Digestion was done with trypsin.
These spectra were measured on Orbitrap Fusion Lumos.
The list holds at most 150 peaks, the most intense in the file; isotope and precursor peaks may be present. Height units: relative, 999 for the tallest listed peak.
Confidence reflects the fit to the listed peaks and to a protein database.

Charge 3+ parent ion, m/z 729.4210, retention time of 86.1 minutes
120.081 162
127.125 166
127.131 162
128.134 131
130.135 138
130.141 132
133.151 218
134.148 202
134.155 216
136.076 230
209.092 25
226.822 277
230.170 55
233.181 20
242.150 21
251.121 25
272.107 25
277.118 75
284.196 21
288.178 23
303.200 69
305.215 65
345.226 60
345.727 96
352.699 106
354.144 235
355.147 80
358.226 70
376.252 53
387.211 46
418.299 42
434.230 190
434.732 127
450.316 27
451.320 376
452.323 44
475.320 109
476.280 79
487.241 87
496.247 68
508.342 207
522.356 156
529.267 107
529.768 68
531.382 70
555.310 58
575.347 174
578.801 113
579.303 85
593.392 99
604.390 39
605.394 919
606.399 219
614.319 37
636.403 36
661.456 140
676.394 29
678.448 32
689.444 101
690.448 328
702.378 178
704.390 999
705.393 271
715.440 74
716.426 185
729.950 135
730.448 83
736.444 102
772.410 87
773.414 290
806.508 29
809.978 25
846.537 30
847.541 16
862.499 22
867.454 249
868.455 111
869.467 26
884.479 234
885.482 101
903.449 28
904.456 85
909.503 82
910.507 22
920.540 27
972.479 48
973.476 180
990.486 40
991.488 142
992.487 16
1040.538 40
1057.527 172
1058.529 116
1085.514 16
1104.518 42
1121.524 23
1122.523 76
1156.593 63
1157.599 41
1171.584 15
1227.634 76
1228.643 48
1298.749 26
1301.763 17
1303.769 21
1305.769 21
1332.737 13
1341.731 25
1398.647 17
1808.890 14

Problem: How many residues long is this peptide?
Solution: The peptide is 14 residues long.

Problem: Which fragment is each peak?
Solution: 451.320 y1 | 508.342 y2 | 605.394 y3 | 303.200 y3^2+ | 846.537 y5 | 476.280 b2 | 575.347 b3 | 704.390 b4 | 867.454 b5 | 1057.527 b6 | 1156.593 b7 | 1227.634 b8 | 715.440 y4-H2O | 716.426 y4-NH3 | 676.394 a4 | 242.150 internal-IQ | 284.196 internal-VAL | 354.144 internal-YW[+3.9949] | 136.076 Y immonium | 305.215 intact tag | 127.125 reporter | 127.131 reporter | 128.134 reporter | 130.135 reporter | 130.141 reporter | 133.151 reporter | 134.148 reporter | 134.155 reporter | 355.147 internal-YW[+3.9949] isotope | 452.323 y1 isotope | 606.399 y3 isotope | 705.393 b4 isotope | 847.541 y5 isotope | 868.455 b5 isotope | 1058.529 b6 isotope | 1157.599 b7 isotope | 1228.643 b8 isotope

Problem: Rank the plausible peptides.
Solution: [+304.2071]-GNVEYW[+3.9949]VALIQPGK[+304.2071], fairly confident

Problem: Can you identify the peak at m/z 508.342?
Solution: m/z 508.342: y2, the last 2 residues (GK), charge 1+.